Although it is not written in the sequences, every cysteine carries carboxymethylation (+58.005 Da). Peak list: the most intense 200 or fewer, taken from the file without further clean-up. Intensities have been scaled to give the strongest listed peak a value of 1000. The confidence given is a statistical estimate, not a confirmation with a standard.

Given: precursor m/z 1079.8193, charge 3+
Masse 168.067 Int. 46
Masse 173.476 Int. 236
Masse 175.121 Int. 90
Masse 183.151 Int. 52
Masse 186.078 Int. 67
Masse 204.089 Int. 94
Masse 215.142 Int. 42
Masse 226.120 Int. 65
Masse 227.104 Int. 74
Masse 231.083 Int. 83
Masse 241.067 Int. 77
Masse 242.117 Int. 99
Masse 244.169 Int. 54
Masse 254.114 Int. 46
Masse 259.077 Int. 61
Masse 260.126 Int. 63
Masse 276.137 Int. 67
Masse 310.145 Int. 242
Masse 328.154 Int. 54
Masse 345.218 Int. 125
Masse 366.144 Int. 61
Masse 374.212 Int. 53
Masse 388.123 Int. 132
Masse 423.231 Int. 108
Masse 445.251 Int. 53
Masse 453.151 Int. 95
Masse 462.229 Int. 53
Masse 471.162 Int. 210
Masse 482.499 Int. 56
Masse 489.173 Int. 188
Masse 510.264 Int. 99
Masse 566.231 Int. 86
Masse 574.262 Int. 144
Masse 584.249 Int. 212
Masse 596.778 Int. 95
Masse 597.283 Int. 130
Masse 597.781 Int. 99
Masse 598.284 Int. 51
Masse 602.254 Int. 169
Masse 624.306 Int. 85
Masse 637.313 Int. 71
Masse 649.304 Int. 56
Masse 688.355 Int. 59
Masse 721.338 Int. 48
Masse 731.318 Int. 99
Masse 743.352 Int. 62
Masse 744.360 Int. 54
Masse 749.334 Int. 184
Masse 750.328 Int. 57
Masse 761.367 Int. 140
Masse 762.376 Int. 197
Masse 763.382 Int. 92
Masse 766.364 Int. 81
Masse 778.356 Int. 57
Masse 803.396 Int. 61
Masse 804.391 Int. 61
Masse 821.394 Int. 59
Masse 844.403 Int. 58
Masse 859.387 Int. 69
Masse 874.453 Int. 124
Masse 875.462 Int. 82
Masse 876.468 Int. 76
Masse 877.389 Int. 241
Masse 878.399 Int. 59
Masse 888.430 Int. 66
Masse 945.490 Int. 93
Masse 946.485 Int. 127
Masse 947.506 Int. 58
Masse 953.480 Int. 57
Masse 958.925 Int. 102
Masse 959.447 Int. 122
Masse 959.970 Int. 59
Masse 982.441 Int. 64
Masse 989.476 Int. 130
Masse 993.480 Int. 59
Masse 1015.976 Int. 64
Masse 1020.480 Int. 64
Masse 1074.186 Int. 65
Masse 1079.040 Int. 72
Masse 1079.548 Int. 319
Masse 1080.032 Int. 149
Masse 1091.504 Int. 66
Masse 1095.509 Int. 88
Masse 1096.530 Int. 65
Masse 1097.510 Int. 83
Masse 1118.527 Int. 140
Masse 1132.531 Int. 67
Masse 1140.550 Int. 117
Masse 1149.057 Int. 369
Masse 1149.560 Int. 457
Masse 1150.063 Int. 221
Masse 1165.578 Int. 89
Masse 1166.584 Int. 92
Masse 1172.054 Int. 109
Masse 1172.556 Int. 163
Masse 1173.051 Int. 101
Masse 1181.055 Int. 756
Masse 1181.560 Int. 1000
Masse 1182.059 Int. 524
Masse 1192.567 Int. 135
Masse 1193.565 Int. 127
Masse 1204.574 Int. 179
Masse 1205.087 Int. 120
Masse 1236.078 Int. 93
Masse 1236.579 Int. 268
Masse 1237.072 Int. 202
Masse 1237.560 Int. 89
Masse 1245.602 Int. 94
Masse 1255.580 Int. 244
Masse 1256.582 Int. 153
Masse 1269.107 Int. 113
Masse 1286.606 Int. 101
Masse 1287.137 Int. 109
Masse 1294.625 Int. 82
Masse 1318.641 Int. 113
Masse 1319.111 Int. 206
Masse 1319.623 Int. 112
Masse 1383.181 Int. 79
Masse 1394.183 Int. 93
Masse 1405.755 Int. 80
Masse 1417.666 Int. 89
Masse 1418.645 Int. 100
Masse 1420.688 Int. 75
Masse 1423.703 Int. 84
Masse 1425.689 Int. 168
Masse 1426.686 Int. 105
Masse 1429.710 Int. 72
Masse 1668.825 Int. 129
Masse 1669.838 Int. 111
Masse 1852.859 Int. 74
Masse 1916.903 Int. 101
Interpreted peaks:
310.145 → y2 +M(diox)K
423.231 → y3 +I
510.264 → y4 +S
624.306 → y5 +N
888.430 → y7 +TY
989.476 → y8 +T
1118.527 → y9 +E
1255.580 → y10 +H
1425.689 → y12 +GI
958.925 → y17++
1132.531 → y20++ +SFI
1181.055 → y21++ +P
1318.641 → y23++ +FQ
259.077 → b2 +CP
388.123 → b3 +E
489.173 → b4 +T
602.254 → b5 +L
749.334 → b6 +F
877.389 → b7 +Q
1852.859 → y17-CH4SO
1149.057 → y21-CH4SO++
1172.054 → y21-H2O++
1236.078 → y22-H2O++
1236.579 → y22-NH3++
241.067 → b2-H2O
471.162 → b4-H2O
584.249 → b5-H2O
731.318 → b6-H2O
859.387 → b7-H2O
231.083 → a2
574.262 → a5
328.154 → int. PET
445.251 → int. PSFI
878.399 → b7 iso1
1149.560 → y21-CH4SO++ iso1
1150.063 → y21-CH4SO++ iso2
1172.556 → y21-H2O++ iso1
1173.051 → y21-H2O++ iso2
1181.560 → y21++ iso1
1182.059 → y21++ iso2
1237.072 → y22-NH3++ iso1
1256.582 → y10 iso1
1426.686 → y12 iso1
Assignment: CPETLFQPSFIGM(ox)ESAGIHETTYNSIM(diox)K (confidence 90%)
Modifications: oxidation on M13 and dioxidation on M27 | Theoretical neutral mass: 3236.4352 Da | Error: +0.3 ppm | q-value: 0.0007 | Order taken from the database: C1-P2, S9-I11, G12-A16, G17-I18, T22-Y23, M27-K28

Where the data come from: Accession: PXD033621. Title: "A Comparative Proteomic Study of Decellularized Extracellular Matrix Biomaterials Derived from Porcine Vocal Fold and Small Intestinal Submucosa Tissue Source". The biological source of the sample is Sus scrofa. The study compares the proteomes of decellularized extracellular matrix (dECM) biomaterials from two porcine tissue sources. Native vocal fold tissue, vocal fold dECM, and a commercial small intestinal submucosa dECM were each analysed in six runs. Sample details: material: small intestinal submucosa; treatment: decellularized (commercial). Protein cleavage by trypsin. Recorded on Orbitrap Fusion.